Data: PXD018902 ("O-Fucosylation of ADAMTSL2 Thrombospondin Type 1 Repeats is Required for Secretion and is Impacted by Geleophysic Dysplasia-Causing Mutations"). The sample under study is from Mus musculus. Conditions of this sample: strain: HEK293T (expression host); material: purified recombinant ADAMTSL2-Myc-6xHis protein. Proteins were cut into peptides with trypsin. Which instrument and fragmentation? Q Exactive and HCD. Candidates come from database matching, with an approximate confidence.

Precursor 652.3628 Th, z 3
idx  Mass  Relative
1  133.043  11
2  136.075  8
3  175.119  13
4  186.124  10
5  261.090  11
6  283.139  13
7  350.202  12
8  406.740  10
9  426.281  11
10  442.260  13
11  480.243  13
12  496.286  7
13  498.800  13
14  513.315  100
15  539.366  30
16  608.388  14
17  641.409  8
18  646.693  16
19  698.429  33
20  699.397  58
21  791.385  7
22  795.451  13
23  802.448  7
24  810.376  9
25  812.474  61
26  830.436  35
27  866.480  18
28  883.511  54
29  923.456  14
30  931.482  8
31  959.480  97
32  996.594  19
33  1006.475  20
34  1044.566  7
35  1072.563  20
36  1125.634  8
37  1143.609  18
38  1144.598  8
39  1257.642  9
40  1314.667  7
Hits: {"(+57.02)-RLVLC(+57.02)MELANGKPQIR": "65%", "something else": "35%"}
Precursor neutral mass: 1954.067 Da
Peaks accounted for: 133.043 (imm C(cam)); 175.119 (y1); 186.124 (internal GK); 261.090 (internal ME); 350.202 (b5^2+); 406.740 (y7^2+); 426.281 (b3); 442.260 (y8^2+); 480.243 (b7^2+); 496.286 (y4-NH3); 498.800 (y9^2+); 513.315 (y4); 539.366 (b4); 641.409 (y5); 698.429 (y6); 699.397 (b5); 795.451 (y7-NH3); 812.474 (y7); 830.436 (b6); 866.480 (y8-NH3); 883.511 (y8); 931.482 (a7); 959.480 (b7); 996.594 (y9); 1044.566 (a8); 1072.563 (b8); 1125.634 (y10); 1143.609 (b9); 1257.642 (b10); 1314.667 (b11)